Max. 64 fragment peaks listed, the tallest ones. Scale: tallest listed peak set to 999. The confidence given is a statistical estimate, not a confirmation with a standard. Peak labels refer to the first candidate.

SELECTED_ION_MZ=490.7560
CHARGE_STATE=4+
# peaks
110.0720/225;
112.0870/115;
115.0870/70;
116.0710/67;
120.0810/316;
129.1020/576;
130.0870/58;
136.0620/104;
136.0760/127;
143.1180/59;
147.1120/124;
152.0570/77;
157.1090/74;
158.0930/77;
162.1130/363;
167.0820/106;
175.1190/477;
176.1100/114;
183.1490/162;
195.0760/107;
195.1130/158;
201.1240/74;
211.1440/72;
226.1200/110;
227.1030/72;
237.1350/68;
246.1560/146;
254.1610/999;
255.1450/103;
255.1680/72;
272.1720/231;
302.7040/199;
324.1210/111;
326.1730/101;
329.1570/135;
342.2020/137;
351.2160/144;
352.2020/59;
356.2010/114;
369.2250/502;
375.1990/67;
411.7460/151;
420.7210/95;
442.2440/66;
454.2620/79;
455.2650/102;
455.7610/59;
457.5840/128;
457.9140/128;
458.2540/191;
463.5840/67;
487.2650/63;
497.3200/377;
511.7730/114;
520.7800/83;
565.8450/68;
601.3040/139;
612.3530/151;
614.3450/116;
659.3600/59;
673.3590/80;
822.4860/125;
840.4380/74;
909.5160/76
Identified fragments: 175.1190 (y1), 272.1720 (y2), 369.2250 (y3), 497.3200 (y4), 612.3530 (y5), 822.4860 (y7), 411.7460 (y7++), 909.5160 (y8), 455.2650 (y8++), 254.1610 (b2), 351.2160 (b3), 176.1100 (b3++), 157.1090 (y1-H2O), 158.0930 (y1-NH3), 255.1450 (y2-NH3), 352.2020 (y3-NH3), 659.3600 (y12-H3PO4++), 237.1350 (b2-NH3), 614.3450 (b6-H3PO4), 356.2010 (b7-H3PO4++), 840.4380 (b8-H3PO4), 420.7210 (b8-H3PO4++), 520.7800 (b10-H3PO4++), 183.1490 (int(PL-CO)), 195.1130 (int(PP)), 201.1240 (int(IS)), 211.1440 (int(PL)), 227.1030 (int(PE)), 326.1730 (int(PLD)), 112.0870 (immonium R-NH3)
Top candidate: RPPPPS[+79.9663]PEISPLDKPPR (99%)
Calculated monoisotopic mass: 1958.9979 Da
Error: -1.5 ppm
Cleavages seen: 9 of 16
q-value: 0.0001
From protein: DH domain-containing protein (NCU10282, A7UW66)
Residues: 1299-1315
Protein's organism: Neurospora crassa
Neutral mass: 1958.995 Da
Order taken from the database: R1-P2, P4-I9, P11-L12

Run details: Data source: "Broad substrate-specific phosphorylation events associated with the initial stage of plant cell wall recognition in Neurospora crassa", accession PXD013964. Species: Neurospora crassa. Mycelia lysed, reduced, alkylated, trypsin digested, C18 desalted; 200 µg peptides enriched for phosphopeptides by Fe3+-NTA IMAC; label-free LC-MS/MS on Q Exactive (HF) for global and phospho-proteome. Recorded for this sample: strain: FGSC 2489; genotype: wild type; medium: Vogel's salts, pre-grown on 2% sucrose; treatment: D-glucose; dose: 2 mM; time: 2 minute; extract: IMAC phosphopeptide enrichment. enzyme=trypsin.